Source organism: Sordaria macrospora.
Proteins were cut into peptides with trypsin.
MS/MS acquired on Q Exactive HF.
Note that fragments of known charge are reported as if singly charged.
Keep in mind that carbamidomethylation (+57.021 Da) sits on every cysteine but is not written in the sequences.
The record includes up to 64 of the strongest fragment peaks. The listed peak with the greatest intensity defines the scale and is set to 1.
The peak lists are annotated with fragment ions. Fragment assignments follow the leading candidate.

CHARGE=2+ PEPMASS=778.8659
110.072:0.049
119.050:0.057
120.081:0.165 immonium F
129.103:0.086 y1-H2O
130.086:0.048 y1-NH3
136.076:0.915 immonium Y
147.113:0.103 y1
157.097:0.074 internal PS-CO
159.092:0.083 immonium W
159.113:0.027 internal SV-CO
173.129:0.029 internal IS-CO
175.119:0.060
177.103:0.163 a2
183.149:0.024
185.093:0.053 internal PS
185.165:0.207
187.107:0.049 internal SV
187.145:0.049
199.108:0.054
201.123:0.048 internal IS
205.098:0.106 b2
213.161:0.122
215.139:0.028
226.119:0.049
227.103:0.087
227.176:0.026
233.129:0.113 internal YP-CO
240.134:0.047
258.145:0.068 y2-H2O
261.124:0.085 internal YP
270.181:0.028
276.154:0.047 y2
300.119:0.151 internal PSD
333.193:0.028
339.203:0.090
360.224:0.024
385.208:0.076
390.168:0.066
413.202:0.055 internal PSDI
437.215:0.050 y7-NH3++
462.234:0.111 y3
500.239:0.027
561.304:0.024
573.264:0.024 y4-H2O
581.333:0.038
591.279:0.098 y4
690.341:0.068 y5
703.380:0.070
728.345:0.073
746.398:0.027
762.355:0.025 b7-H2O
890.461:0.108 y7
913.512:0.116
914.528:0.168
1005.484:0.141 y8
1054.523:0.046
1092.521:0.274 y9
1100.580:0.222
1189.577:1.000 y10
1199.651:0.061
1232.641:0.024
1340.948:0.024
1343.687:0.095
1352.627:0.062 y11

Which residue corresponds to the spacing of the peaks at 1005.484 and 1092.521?
The separation is 87.037, consistent with serine (S) at residue mass 87.032.

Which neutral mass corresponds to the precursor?
First m/z − 1.00728, then × 2: 1555.717 Da.

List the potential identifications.
GFYPSDISVEWEK (99%)

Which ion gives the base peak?
For m/z 1189.577, the assignment is y10: the last 10 residues (PSDISVEWEK), charge 1+.

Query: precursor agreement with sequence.
With a calculated m/z of 778.8670, the error comes to -1.4 ppm.